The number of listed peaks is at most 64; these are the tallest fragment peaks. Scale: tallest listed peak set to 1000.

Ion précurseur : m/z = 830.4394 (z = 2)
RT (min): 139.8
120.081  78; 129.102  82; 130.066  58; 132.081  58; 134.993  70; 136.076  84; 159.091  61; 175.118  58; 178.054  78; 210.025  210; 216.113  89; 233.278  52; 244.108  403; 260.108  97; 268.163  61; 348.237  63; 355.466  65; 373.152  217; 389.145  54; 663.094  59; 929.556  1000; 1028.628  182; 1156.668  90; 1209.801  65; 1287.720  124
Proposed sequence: GWEMQVPFVNALLR [high]
Mods: none; Monoisotopic mass: 1658.8603 Da; Share of listed intensity explained: 71%; Organism: Leishmania tarentolae; Observed mass: 1658.864 Da
Fragment matches:
imm. F	120.081
imm. W	159.091
y1	175.118
a2	216.113
b2	244.108
int(MQ)	260.108
b3	373.152
int(EMQ)	389.145
y8	929.556
y9	1028.628
y10	1156.668
y11	1287.720

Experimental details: Species listed for the study: Leishmania tarentolae and Trypanosoma cruzi cruzi. Proteolytic enzyme: trypsin. Spectra were recorded on Q Exactive using HCD fragmentation.